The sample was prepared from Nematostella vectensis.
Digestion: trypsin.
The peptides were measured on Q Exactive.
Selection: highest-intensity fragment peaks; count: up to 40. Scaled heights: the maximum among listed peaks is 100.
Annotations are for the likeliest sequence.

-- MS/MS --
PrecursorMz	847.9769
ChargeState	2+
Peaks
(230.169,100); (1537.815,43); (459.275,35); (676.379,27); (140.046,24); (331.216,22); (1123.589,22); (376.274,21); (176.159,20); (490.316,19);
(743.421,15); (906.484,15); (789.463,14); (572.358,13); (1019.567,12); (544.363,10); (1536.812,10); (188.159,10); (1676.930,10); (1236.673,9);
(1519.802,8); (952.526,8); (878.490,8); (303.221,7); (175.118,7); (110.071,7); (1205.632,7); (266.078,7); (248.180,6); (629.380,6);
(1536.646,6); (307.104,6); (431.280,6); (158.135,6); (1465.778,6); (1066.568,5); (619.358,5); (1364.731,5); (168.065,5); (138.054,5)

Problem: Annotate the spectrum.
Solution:
- tag ion, 230.17
- b2, 459.28
- y4, 676.38
- b1, 331.22
- y8, 1123.59
- y1, 376.27
- y2, 490.32
- b5, 743.42
- b6, 906.48
- y5, 789.46
- b3, 572.36
- b7, 1019.57
- a3, 544.36
- y9, 1236.67
- y6, 952.53
- a6, 878.49
- a1, 303.22
- b9, 1205.63
- b4, 629.38
- a2, 431.28
- y7, 1066.57
- y3, 619.36
- y10, 1364.73

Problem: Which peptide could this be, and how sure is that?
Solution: (tmt)-TQIGNYLGENK(tmt) [near certain]

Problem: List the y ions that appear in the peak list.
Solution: y1, y2, y3, y4, y5, y6, y7, y8, y9 and y10.

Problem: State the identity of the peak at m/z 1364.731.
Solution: What appears at m/z 1364.731 is y10, namely the last 10 residues (QIGNYLGENK), charge 1+.

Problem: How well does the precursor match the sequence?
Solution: Since the calculated m/z is 847.9775, the error works out to -0.7 ppm.